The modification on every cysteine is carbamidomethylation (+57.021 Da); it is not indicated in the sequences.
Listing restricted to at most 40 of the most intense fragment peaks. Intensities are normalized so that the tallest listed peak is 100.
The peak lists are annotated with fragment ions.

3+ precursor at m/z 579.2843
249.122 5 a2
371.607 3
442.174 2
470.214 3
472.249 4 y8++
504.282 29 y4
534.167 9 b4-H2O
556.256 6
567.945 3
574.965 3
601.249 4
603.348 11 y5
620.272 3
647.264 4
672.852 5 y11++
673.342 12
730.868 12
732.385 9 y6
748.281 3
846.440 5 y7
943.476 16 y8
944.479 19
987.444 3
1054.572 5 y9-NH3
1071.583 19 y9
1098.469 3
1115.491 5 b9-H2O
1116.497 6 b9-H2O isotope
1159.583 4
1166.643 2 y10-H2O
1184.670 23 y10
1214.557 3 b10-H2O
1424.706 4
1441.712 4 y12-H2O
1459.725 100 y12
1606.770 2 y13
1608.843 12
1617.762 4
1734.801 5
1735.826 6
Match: EFN[+0.9840]CIKPNEVSELR - probable, 90%
Backbone bonds with an ion: 10 of 13 | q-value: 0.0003 | Measured neutral mass: 1734.831 Da | Order not fixed by the main ion series: S11-R14

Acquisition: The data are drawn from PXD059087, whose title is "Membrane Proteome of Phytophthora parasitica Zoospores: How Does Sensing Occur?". Origin (species): Phytophthora nicotianae. Sample conditions: material: zoospore flagella membrane fraction; time: zoospore stage; medium: V8 liquid medium, then 2% water agar for 7 days, zoospores released in water; extract: membrane-enriched (Mem-PER), SDS-PAGE gel band in-gel tryptic digest. The protein sample was treated with trypsin for digestion. Recorded on timsTOF Pro.